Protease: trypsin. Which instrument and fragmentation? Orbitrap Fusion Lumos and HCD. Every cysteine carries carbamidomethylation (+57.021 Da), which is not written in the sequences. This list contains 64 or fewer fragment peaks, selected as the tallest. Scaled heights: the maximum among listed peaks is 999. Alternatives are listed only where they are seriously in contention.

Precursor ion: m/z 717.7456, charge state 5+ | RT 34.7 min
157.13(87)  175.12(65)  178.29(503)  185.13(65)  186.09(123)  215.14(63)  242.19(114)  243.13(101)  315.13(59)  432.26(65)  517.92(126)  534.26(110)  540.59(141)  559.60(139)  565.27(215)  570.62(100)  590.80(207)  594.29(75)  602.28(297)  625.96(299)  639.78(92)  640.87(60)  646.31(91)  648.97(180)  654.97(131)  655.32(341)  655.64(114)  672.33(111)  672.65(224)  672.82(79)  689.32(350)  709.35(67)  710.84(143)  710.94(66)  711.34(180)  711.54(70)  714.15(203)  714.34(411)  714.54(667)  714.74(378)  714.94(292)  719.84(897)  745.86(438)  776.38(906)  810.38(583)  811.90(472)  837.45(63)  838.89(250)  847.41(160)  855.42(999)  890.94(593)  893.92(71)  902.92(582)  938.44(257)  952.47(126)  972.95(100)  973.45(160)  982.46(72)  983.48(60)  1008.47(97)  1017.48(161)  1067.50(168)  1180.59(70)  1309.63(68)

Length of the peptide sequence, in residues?
Length: 32 residues.

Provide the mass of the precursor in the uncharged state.
3583.692 Da, calculated as (m/z − 1.00728) × 5.

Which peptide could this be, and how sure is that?
DKHMTADAAAHEVIEGQASALEELDDEYLKER [99%]

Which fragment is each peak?
157.13 internal-AL-CO, 175.12 y1, 185.13 internal-AL, 186.09 internal-GQ, 215.14 internal-IE-CO, 242.19 internal-LK, 243.13 internal-IE, 315.13 internal-EGQ, 432.26 y3, 517.92 y12³⁺, 534.26 y8²⁺, 540.59 b15³⁺, 559.60 b16³⁺, 570.62 y14³⁺, 590.80 y9²⁺, 594.29 y15³⁺, 602.28 b17³⁺, 625.96 b18³⁺, 639.78 b12²⁺, 646.31 y10-H2O²⁺, 654.97 b19³⁺, 655.32 y10²⁺, 689.32 b13²⁺, 710.84 y11-H2O²⁺, 711.34 y11-H2O²⁺ 13C, 714.15 prec-H2O⁵⁺, 714.34 prec-NH3⁵⁺, 714.54 prec-NH3⁵⁺ 13C, 714.74 prec-NH3⁵⁺ 13C2, 714.94 prec-NH3⁵⁺ 13C3, 719.84 y11²⁺, 745.86 b14²⁺, 776.38 y12²⁺, 810.38 b15²⁺, 811.90 y13²⁺, 837.45 y6, 838.89 b16²⁺, 855.42 y14²⁺, 890.94 y15²⁺, 893.92 b17-H2O²⁺, 902.92 b17²⁺, 938.44 b18²⁺, 952.47 y7, 972.95 b19-H2O²⁺, 973.45 b19-H2O²⁺ 13C, 983.48 y17²⁺, 1008.47 b20-H2O²⁺, 1017.48 b20²⁺, 1067.50 y8, 1180.59 y9, 1309.63 y10

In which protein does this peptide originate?
Phosphoenolpyruvate-protein phosphotransferase (ptsI, P08839), residues 95 to 126.

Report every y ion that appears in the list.
y1, y3, y6, y7, y8, y9, y10, y11, y12, y13, y14, y15 and y17.